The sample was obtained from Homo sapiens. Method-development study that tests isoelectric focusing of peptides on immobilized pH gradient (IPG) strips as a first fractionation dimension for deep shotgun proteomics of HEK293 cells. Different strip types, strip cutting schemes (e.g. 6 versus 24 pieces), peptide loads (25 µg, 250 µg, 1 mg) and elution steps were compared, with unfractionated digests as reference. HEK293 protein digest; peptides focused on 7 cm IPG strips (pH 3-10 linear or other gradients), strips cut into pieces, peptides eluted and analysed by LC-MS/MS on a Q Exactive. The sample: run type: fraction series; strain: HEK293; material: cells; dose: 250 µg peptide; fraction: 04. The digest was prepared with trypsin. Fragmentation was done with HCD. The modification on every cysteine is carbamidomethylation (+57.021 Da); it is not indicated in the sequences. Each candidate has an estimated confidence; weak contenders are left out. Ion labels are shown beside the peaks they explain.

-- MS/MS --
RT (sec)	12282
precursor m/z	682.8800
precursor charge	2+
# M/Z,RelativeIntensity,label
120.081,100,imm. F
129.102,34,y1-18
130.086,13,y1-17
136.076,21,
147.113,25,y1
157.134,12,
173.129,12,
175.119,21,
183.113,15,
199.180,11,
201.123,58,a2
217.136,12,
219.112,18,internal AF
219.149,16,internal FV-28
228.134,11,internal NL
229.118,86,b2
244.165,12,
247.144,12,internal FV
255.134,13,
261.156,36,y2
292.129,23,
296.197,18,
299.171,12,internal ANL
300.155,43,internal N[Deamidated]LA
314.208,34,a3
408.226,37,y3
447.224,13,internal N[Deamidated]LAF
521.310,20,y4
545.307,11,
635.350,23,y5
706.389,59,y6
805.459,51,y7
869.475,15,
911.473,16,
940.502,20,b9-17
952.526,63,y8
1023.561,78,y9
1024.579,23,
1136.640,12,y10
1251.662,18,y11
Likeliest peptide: LN[Deamidated]LAFVANLFNK [secure]
PTMs: deamidation on N2
Theoretical neutral mass: 1363.7500 Da
Precursor error: -3.3 ppm
Matched intensity: 79%
Backbone bonds with an ion: 11 of 11
Source protein: Plastin-3 (PLS3, P13797)
Residues: 365-376
Neutral mass: 1363.745 Da
Residues the ladder does not order: none